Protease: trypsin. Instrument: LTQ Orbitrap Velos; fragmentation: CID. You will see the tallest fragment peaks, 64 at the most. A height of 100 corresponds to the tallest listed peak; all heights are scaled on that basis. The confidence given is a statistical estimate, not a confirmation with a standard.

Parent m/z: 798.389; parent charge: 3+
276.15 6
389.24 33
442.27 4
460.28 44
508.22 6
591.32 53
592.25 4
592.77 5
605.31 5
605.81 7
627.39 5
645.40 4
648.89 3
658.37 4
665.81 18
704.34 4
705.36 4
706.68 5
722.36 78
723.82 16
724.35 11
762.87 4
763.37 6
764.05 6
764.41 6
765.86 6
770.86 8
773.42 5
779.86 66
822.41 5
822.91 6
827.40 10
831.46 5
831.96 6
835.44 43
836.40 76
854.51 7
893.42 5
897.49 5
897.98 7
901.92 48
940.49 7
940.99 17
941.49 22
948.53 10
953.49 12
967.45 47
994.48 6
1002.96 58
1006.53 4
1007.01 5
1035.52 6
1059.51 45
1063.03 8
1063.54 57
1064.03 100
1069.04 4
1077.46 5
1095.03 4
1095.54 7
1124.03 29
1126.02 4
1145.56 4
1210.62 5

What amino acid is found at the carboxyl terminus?
That is lysine (K).

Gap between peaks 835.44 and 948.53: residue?
With a residue mass of 113.08, leucine or isoleucine (L/I) matches the gap of 113.09.

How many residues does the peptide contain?
22 residues in total.

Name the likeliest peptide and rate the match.
* GFAPSLASHDEAFDLLMMAIEK (99%)

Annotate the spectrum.
y2	276.15
y3	389.24
y4	460.28
y5	591.32
y10++	605.81
b13++	665.81
y6-H2O	704.34
y19+++	706.68
y6	722.36
y13++	763.37
b15-H2O++	770.86
b15++	779.86
b16-H2O++	827.40
y7	835.44
b16++	836.40
b17++	901.92
y8	948.53
b18++	967.45
b19++	1002.96
b20++	1059.51
y20++	1095.03
y20++ iso1	1095.54
b21++	1124.03
y10	1210.62